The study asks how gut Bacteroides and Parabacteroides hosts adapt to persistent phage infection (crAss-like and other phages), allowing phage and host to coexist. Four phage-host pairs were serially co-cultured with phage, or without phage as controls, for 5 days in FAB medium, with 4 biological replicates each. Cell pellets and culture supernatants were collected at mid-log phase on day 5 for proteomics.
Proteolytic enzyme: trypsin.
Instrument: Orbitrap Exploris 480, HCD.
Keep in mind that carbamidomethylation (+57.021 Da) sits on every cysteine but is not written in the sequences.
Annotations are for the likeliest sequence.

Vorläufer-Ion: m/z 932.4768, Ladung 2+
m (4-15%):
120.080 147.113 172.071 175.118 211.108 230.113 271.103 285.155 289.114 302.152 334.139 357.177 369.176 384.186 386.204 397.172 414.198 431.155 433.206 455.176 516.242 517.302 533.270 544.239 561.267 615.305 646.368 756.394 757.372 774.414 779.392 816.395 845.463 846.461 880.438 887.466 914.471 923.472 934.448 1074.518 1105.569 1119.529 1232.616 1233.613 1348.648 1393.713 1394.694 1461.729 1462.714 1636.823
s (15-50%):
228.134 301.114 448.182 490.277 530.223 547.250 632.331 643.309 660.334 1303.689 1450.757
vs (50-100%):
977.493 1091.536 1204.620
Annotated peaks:
147.113	y1
517.302	y4
632.331	y5
779.392	y6
880.438	y7
977.493	y8
1091.536	y9
1204.620	y10
1303.689	y11
1450.757	y12
1636.823	y14
228.134	b2
285.155	b3
414.198	b4
561.267	b5
660.334	b6
887.466	b8
1074.518	y9-NH3
211.108	b2-NH3
397.172	b4-NH3
544.239	b5-NH3
643.309	b6-NH3
756.394	b7-NH3
386.204	a4
533.270	a5
923.472	precursor-H2O++
172.071	internal NG
301.114	internal NGE
334.139	internal GEF
357.177	internal DQL
433.206	internal GEFV
448.182	internal NGEF
120.080	F immonium
Peptide matches:
#1 INGEFVINPTFDQLEK, firm
Formula: C85H130N20O27 | Precursor error: -1.3 ppm | Intensity explained: 69% | Cleavages seen: 12 of 15 | Protein match: Polyribonucleotide nucleotidyltransferase (pnp, A0A6N2RIY3) | Organism: Bacteroides intestinalis